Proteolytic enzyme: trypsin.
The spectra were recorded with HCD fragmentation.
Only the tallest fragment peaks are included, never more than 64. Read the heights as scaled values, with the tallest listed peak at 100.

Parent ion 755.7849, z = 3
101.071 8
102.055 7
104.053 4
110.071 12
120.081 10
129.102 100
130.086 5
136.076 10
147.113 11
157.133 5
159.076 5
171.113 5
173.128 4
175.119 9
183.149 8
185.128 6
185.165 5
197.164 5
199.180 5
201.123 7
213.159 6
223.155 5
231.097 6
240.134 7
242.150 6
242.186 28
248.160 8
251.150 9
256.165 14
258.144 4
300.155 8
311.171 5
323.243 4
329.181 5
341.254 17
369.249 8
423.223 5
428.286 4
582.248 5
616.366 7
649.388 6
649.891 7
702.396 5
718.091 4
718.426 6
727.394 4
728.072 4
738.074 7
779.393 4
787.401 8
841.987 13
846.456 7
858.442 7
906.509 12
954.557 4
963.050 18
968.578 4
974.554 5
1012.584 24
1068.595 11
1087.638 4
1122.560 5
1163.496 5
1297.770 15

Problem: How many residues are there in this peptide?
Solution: The peptide has 21 residues.

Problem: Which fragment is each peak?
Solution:
mz,ion
101.071,Q immonium
102.055,E immonium
129.102,y1-H2O
130.086,y1-NH3
147.113,y1
240.134,internal-GSL-H2O
242.186,b2
248.160,y2
258.144,internal-GSL
300.155,internal-IEG
311.171,internal-SLQ-H2O
323.243,b3-H2O
329.181,internal-SLQ
341.254,b3
616.366,y6
649.388,y12++
649.891,y12++ iso1
718.091,y20+++
718.426,y20+++ iso1
727.394,y7-H2O
841.987,y16++
846.456,y8
906.509,y17++
963.050,y18++
968.578,b9
974.554,y9
1012.584,y19++
1087.638,y10
1297.770,y12

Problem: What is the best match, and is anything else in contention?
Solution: IKVIEGSLQPIIKTEGPTLTK, probability 99%